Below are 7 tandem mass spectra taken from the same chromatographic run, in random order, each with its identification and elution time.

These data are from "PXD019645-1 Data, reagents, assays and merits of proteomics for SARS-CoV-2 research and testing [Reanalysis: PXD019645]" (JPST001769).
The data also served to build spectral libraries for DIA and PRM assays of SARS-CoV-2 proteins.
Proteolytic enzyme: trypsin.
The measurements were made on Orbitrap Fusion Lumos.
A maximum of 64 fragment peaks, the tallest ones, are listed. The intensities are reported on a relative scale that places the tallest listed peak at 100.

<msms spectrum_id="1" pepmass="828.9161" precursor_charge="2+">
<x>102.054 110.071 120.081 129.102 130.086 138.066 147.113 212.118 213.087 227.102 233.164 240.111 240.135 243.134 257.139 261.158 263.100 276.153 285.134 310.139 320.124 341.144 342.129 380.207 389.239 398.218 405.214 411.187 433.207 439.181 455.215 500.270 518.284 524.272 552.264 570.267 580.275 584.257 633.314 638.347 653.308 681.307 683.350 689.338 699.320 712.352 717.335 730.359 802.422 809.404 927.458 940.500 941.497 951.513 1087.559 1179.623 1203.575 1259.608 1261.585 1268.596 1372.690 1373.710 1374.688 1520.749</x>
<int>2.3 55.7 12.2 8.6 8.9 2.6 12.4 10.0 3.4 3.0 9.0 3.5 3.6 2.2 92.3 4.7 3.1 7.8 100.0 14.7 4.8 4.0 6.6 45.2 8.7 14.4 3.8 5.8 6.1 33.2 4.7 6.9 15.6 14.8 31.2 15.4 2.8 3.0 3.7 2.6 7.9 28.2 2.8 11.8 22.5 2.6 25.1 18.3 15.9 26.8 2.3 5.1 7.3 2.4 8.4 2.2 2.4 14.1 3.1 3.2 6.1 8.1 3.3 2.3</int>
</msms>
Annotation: b2 at 285.134; a2 at 257.139; imm H at 110.071; b3-H2O at 380.207; int PPDE at 439.181; b5-H2O at 552.264; int PPDELE at 681.307; y7-H2O at 809.404; b6 at 717.335; b6-H2O at 699.320; y6 at 730.359; y4 at 518.284; b5 at 570.267; int PPD at 310.139; b3 at 398.218; y11 at 1259.608; y1 at 147.113; imm F at 120.081; a6 at 689.338; int FI-CO at 233.164; y1-NH3 at 130.086; y3 at 389.239; y1-H2O at 129.102; y9 at 1087.559; y2 at 276.153; y4-H2O at 500.270; int PDE at 342.129; int FIGD at 433.207; y12 at 1372.690; y8 at 940.500; int GDF at 320.124; int FI at 261.158; int PDEL at 455.215; y5 at 633.314; int PD at 213.087; b11 at 1268.596; int DF at 263.100; int PDELE at 584.257; y6-H2O at 712.352; b8 at 927.458; imm E at 102.054; int EL at 243.134
Possible sequences:
- HFIGDFLPPDELEK (99%)
RT: 12.6 min

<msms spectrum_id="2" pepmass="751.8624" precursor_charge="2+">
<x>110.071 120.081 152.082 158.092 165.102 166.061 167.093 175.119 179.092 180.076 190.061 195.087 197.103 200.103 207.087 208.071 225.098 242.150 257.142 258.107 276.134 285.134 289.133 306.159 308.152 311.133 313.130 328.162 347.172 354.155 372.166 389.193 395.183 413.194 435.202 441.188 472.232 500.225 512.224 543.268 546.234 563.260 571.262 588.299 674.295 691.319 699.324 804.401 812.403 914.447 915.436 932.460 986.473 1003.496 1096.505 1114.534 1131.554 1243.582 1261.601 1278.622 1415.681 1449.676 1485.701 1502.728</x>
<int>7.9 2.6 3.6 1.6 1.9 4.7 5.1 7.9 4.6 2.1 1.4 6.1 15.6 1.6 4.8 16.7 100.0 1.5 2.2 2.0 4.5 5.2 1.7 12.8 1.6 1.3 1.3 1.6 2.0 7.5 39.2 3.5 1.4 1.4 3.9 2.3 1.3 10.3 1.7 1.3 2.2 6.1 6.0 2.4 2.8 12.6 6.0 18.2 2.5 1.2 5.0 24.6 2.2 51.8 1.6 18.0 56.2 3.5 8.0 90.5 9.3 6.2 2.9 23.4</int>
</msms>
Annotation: b2 at 225.098; y10 at 1278.622; y9 at 1131.554; y8 at 1003.496; b3 at 372.166; y7 at 932.460; y6 at 804.401; y9-NH3 at 1114.534; a2 at 197.103; y2 at 306.159; y5 at 691.319; b4 at 500.225; y11 at 1415.681; y10-NH3 at 1261.601; y1 at 175.119; imm H at 110.071; b3-H2O at 354.155; y4 at 563.260; b6 at 699.324; b5 at 571.262; int HF at 285.134; y7-NH3 at 915.436; b2-H2O at 207.087; int FQ at 276.134; y3 at 435.202; y5-NH3 at 674.295; imm F at 120.081; b7 at 812.403; int HF-CO at 257.142; y8-NH3 at 986.473; y4-NH3 at 546.234; int QE at 258.107; int FQA at 347.172; y2-NH3 at 289.133; int QAQ at 328.162; y1-NH3 at 158.092; int QA at 200.103; int QL at 242.150; int HFQ at 413.194; a5 at 543.268; a4 at 472.232; y7-H2O at 914.447
Possible sequences:
- SHFQAQLQQEMR (99%)
RT: 6.2 min

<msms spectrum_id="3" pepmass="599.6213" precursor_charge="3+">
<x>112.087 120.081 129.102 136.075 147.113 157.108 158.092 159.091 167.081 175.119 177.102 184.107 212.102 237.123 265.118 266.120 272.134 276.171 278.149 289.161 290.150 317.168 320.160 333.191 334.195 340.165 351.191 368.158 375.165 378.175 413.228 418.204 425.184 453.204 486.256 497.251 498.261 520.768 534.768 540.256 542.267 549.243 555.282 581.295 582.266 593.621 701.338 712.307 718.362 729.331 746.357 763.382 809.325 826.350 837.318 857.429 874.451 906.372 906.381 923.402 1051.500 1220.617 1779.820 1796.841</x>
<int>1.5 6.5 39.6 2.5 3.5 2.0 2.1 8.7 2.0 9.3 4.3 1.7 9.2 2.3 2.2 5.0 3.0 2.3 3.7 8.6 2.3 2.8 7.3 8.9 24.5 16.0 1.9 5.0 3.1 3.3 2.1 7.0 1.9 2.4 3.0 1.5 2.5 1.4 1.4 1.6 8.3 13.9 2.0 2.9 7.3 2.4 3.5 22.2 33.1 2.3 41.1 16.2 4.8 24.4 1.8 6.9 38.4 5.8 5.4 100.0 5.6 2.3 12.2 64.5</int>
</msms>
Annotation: y7 at 923.402; prec at 1796.841; b6 at 746.357; b7 at 874.451; a6 at 718.362; y6 at 826.350; y5 at 712.307; y4 at 549.243; y1 at 175.119; int PN at 212.102; int GFK at 333.191; y2 at 289.161; b4 at 542.267; b5-NH3 at 582.266; y3 at 418.204; b7-NH3 at 857.429; imm F at 120.081; y8 at 1051.500; y7-NH3 at 906.381; y4-H2O²⁺ at 266.120; y6-NH3 at 809.325; int PNY at 375.165; b8²⁺ at 486.256; y2-NH3 at 272.134; imm Y at 136.075; y7-H2O²⁺ at 453.204; prec-H2O³⁺ at 593.621; b6-NH3 at 729.331; int FK at 276.171; y1-NH3 at 158.092; b3 at 413.228; y1-H2O at 157.108; int PN-CO at 184.107; imm R-NH3 at 112.087; b9-NH3²⁺ at 534.768
Possible sequences:
- RQQEGFKPNYMENR (99%)
RT: 4.4 min

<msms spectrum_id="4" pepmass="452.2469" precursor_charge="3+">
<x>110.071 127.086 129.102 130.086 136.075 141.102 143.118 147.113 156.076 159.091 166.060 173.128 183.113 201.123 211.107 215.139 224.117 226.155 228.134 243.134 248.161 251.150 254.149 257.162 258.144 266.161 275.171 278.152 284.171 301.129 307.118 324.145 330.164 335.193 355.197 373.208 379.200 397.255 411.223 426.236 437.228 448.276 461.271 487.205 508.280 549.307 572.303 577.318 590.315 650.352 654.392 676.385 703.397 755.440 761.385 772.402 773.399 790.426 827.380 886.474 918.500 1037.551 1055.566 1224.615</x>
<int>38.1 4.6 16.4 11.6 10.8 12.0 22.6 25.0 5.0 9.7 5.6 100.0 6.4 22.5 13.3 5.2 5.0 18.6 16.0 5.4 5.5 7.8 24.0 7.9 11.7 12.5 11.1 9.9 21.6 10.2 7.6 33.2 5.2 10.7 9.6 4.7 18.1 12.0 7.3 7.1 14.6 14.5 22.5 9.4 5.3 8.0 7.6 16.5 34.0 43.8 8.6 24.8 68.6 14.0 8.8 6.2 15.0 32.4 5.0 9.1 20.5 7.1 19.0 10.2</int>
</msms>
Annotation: imm H at 110.071; y1 at 147.113; y2 at 284.171; y8 at 918.500; y9 at 1055.566; y1-H2O at 129.102; b3 at 437.228; y7 at 755.440; y2-H2O at 266.161; y3 at 397.255; int GSI at 258.144; y1-NH3 at 130.086; imm Y at 136.075; y10-NH3 at 1224.615; imm W at 159.091; int WHY at 487.205; y6 at 654.392; y9-H2O at 1037.551; b7-H2O at 827.380
Possible sequences:
- IWHYTGSILHK (99%)
RT: 7.1 min

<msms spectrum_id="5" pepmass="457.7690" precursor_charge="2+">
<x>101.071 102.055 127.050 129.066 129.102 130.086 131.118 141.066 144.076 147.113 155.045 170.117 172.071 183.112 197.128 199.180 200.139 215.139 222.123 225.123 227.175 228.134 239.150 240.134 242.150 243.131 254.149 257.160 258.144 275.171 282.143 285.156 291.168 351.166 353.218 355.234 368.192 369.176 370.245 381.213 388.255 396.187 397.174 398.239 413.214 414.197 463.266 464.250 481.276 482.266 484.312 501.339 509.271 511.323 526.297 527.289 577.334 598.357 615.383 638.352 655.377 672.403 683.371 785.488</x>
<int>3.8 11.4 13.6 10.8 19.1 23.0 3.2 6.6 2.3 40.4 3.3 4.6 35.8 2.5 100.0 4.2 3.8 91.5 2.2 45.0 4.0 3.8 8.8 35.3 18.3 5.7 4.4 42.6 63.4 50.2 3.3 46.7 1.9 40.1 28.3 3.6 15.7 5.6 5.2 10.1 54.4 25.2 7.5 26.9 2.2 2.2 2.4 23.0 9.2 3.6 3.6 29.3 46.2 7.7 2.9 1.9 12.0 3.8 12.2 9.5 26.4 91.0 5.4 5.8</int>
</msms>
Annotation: a2 at 215.139; y6 at 672.403; y2-NH3 at 258.144; y3 at 388.255; y2 at 275.171; int LGN at 285.156; b5-H2O at 509.271; b2-H2O at 225.123; y2-H2O at 257.160; y1 at 147.113; int GN at 172.071; y4 at 501.339; int LGNI at 398.239; y6-NH3 at 655.377; b4-H2O at 396.187; y1-NH3 at 130.086; y1-H2O at 129.102; int IQ at 242.150; y5 at 615.383; a1 at 102.055; b4-NH3 at 397.174; y7 at 785.488; b2 at 243.131; y3-H2O at 370.245; int II-CO at 199.180; int II at 227.175; int NI-CO at 200.139; y5-NH3 at 598.357; imm Q at 101.071; int NI at 228.134; int IIQ at 355.234; y4-NH3 at 484.312; b3-H2O at 282.143; int GN-CO at 144.076; b4 at 414.197
Possible sequences:
- ELGNIIQK (99%)
RT: 7.4 min

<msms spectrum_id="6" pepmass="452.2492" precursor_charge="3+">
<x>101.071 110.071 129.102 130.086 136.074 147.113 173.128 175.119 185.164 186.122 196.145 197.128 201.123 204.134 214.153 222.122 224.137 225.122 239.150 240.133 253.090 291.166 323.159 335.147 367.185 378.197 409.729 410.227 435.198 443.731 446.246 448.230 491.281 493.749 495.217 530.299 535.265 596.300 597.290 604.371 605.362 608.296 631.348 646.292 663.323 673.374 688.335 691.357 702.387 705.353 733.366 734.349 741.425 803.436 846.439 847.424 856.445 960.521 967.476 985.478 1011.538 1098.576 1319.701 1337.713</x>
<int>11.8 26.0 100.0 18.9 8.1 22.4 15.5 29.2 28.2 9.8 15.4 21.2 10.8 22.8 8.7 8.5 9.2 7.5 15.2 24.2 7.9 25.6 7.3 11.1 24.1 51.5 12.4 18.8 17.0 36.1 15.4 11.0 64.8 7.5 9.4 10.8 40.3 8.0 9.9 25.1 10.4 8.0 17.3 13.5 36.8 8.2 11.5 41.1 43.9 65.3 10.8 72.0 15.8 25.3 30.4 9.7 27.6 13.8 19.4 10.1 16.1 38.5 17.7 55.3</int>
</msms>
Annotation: y1-H2O at 129.102; b6-NH3 at 734.349; y5 at 491.281; y4 at 378.197; y10 at 1098.576; b7-H2O at 846.439; y8 at 856.445; imm H at 110.071; y3 at 291.166; y6 at 604.371; b2-NH3 at 240.133; b6-H2O²⁺ at 367.185; y2 at 204.134; y1 at 147.113; y9-H2O at 967.476; y1-NH3 at 130.086; y7 at 741.425; int LS-CO at 173.128; prec-H2O³⁺ at 446.246; b2-H2O at 239.150; b8-NH3 at 960.521; a1 at 101.071; int LS at 201.123; b6-H2O at 733.366; b5-NH3 at 597.290; y2-H2O at 186.122; b7-NH3 at 847.424; int IEDH at 495.217; b5-H2O at 596.300
Possible sequences:
- QKIEDHLLSSGK (99%)
RT: 4.6 min

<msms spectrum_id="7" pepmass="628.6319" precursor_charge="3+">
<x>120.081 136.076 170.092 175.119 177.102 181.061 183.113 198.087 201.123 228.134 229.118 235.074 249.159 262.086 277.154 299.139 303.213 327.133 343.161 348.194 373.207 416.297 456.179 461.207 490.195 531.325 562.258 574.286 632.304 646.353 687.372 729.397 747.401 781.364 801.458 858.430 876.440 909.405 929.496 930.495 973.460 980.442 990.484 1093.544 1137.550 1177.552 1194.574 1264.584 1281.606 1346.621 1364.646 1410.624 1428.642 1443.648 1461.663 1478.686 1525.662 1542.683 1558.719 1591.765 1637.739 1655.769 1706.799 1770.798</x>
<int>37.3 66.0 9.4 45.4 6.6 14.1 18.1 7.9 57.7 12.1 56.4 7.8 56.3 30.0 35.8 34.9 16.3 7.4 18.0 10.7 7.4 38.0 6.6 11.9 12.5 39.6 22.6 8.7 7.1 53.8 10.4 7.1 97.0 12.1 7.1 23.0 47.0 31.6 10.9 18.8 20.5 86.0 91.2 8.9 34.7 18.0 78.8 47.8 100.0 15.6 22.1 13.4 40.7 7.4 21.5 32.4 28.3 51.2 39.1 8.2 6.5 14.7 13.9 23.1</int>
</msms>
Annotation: y11 at 1281.606; y6 at 747.401; y8 at 990.484; y10 at 1194.574; a2 at 201.123; b2 at 229.118; y5 at 646.353; y13 at 1542.683; y11-NH3 at 1264.584; y7 at 876.440; y1 at 175.119; y12 at 1428.642; y4 at 531.325; y3 at 416.297; imm F at 120.081; y9 at 1137.550; y13-CH4SO at 1478.686; int NM[Oxidation] at 262.086; y13-NH3 at 1525.662; y15 at 1770.798; y7-H2O at 858.430; y12-CH4SO at 1364.646; y8-NH3 at 973.460; int DIN at 343.161; y10-NH3 at 1177.552; y2 at 303.213; y14 at 1655.769; y15-CH4SO at 1706.799; y12-H2O at 1410.624; int DINM[Oxidation] at 490.195; int IN at 228.134; y14-CH4SO at 1591.765; int M[Oxidation]S at 235.074; y11-H2O²⁺ at 632.304
Possible sequences:
- IDINM[Oxidation]SGFNETDDLKR (99%)
RT: 8.8 min